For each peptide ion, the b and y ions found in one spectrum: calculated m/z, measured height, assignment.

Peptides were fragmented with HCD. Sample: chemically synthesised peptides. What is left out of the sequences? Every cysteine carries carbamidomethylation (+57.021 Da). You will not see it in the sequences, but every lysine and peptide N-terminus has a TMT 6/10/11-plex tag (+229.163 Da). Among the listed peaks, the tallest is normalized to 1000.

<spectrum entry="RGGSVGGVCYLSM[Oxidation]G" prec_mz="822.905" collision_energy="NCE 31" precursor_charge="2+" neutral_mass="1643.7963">
<mz>223.075 310.107 386.271 423.191 450.267 530.282 586.254 611.814 668.356 686.415 711.872 743.436 785.389 800.458 899.526 1059.557 1222.620 1335.704 1422.736</mz>
<height>270 400 40 120 70 670 40 960 1000 100 950 40 190 50 180 110 210 180 100</height>
<ion>"y2" "y3" "b1" "y4" "b8 2+" "b9 2+" "y5" "b10 2+" "b11 2+" "b5" "b12 2+" "b6" "b13 2+" "b7" "b8" "b9" "b10" "b11" "b12"</ion>
</spectrum>

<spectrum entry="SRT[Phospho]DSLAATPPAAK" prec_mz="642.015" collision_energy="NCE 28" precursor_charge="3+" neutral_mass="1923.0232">
<mz>308.205 317.202 327.662 356.731 376.276 385.176 407.255 428.692 447.313 485.234 518.350 520.752 556.271 606.795 615.403 655.321 712.456 769.344 813.503 884.540 955.577 1040.498 1111.535 1212.582</mz>
<height>120 10 40 1000 90 90 20 50 60 60 50 210 220 190 300 50 560 20 60 60 50 20 30 60</height>
<ion>"y4 2+" "b1" "b3 2+" "y5 2+" "y1" "b4 2+" "y6 2+" "b5 2+" "y2" "b6 2+" "y3" "b7 2+" "b8 2+" "b9 2+" "y4" "b10 2+" "y5" "b4" "y6" "y7" "y8" "b7" "b8" "b9"</ion>
</spectrum>

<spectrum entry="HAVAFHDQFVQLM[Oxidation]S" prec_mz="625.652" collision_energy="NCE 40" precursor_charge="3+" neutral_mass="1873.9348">
<mz>106.050 253.085 269.171 304.690 366.169 367.229 378.224 438.266 446.753 504.267 537.335 568.296 608.372 641.830 691.364 755.440 892.499 1007.526</mz>
<height>20 260 20 50 30 140 10 190 160 720 220 1000 340 450 90 310 40 40</height>
<ion>"y1" "y2" "b3 2+" "b4 2+" "y3" "b1" "b5 2+" "b2" "b6 2+" "b7 2+" "b3" "b8 2+" "b4" "b9 2+" "b10 2+" "b5" "b6" "b7"</ion>
</spectrum>

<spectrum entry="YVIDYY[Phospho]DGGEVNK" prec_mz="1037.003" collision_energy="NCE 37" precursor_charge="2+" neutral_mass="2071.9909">
<mz>376.276 393.234 490.319 492.302 589.387 605.386 718.430 720.413 775.451 832.473 883.476 947.500 1126.506 1190.529 1241.533 1353.593 1468.620 1484.618 1581.703</mz>
<height>530 1000 450 850 230 330 50 790 80 550 100 150 60 70 130 110 80 50 40</height>
<ion>"y1" "b1" "y2" "b2" "y3" "b3" "y4" "b4" "y5" "y6" "b5" "y7" "b6" "y8" "b7" "y9" "y10" "b10" "y11"</ion>
</spectrum>

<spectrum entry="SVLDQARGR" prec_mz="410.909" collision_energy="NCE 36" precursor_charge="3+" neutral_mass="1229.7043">
<mz>175.119 230.143 232.140 294.172 317.202 351.686 408.228 416.271 457.762 459.279 500.293 529.355 587.337 644.382 702.364 772.440 815.448</mz>
<height>150 60 180 1000 290 50 60 730 100 20 30 220 50 520 40 40 40</height>
<ion>"y1" "y4 2+" "y2" "y5 2+" "b1" "y6 2+" "y7 2+" "b2" "y8 2+" "y4" "b7 2+" "b3" "y5" "b4" "y6" "b5" "y7"</ion>
</spectrum>

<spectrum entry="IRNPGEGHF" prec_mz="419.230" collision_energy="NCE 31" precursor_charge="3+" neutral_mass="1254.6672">
<mz>166.086 250.181 303.145 307.203 322.145 343.254 360.167 384.240 448.761 477.272 489.209 499.355 545.801 546.231 613.398 643.283 896.515 953.537</mz>
<height>190 70 50 90 30 40 30 60 410 1000 10 20 220 40 10 50 30 150</height>
<ion>"y1" "b2 2+" "y2" "b3 2+" "y6 2+" "b1" "y3" "b5 2+" "b6 2+" "b7 2+" "y4" "b2" "b8 2+" "y5" "b3" "y6" "b6" "b7"</ion>
</spectrum>

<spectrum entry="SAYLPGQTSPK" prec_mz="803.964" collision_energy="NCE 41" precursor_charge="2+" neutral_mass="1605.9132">
<mz>317.202 376.276 388.239 473.328 551.303 560.361 661.408 664.387 789.467 818.461 846.488 943.541 946.520 1047.567 1056.625</mz>
<height>390 180 820 760 1000 160 100 330 30 30 40 200 20 10 20</height>
<ion>"b1" "y1" "b2" "y2" "b3" "y3" "y4" "b4" "y5" "b6" "y6" "y7" "b7" "b8" "y8"</ion>
</spectrum>

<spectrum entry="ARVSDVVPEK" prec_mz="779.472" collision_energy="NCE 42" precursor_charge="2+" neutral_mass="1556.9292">
<mz>301.207 376.276 379.722 429.256 457.308 478.790 505.318 556.377 602.371 629.372 643.409 701.440 758.436 800.508 857.504 915.535 956.573 1002.567 1101.635 1182.668</mz>
<height>130 520 140 20 190 10 70 30 930 20 60 140 1000 110 140 20 100 20 20 70</height>
<ion>"b1" "y1" "b5 2+" "b6 2+" "b2" "b7 2+" "y2" "b3" "y3" "y9 2+" "b4" "y4" "b5" "y5" "b6" "y6" "b7" "y7" "y8" "b9"</ion>
</spectrum>